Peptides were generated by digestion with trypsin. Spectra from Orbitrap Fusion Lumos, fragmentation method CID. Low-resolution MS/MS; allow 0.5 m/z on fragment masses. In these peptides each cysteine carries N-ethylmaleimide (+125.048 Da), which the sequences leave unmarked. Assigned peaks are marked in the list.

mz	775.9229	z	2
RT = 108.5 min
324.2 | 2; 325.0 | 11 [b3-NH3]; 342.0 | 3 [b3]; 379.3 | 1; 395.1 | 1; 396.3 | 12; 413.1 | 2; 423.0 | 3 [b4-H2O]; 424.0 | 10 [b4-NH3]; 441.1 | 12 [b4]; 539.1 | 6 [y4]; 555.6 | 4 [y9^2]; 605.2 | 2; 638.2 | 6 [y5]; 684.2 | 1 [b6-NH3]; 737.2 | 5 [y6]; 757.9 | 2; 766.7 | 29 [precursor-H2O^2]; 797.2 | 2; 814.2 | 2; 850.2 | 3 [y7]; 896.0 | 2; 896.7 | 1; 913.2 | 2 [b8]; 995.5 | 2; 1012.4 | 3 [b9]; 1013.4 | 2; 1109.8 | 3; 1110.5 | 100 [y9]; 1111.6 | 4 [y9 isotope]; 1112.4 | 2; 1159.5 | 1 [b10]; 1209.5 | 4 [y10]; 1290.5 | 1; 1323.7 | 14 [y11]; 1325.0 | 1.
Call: QVNVPYIVVFMNK, probability 99%
Mods: none
Chemical formula: C73H115N17O18S
Theoretical neutral mass: 1549.8327 Da
Mass error: -0.9 ppm
Backbone bonds with an ion: 8 of 12
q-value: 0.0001
Neutral mass: 1549.831 Da